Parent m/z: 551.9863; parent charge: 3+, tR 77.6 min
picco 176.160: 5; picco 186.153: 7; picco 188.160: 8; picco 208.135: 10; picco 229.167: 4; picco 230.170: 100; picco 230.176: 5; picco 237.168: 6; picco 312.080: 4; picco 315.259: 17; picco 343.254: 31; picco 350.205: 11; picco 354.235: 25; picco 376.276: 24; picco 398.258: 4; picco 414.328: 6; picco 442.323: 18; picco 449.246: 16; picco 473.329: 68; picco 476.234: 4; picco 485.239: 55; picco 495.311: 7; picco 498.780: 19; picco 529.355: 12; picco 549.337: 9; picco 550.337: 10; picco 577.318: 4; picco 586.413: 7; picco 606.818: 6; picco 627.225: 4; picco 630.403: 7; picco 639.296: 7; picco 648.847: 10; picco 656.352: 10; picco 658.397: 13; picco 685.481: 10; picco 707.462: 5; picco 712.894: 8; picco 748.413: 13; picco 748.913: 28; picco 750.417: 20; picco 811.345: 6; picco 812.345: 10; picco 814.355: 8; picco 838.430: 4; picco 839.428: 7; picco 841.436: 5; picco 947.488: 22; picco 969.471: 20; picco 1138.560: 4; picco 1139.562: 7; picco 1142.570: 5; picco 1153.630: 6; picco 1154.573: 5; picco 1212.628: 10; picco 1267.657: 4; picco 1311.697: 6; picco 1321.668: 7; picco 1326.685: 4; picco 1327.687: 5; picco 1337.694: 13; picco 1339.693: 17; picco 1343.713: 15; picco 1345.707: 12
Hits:
#1 (tmt)-LVSESSDVLPK(tmt) plus a sodium ion in place of a proton (+21.982 Da), site not determined: strong, 90%
From protein: Keratin, type II cytoskeletal 8 (KRT8, P05787); Residues: 473-483; Taxon: Homo sapiens
Ions assigned: 230.170 intact tag, 237.168 y2++, 312.080 internal-SSD(na), 315.259 a1, 343.254 b1, 376.276 y1, 414.328 a2, 442.323 b2, 473.329 y2, 498.780 y7++, 529.355 b3, 586.413 y3, 606.818 y9++, 630.403 a4, 656.352 y10++, 658.397 b4, 685.481 y4, 969.471 b7, 1212.628 y9, 1311.697 y10

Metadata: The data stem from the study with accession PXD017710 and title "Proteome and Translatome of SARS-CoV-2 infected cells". The sample material stems from Homo sapiens. Conditions of this sample: run type: fraction series; material: cells; fraction: 4. The peptides come from proteins digested with trypsin. Mass spectrometer Q Exactive HF, fragmentation HCD.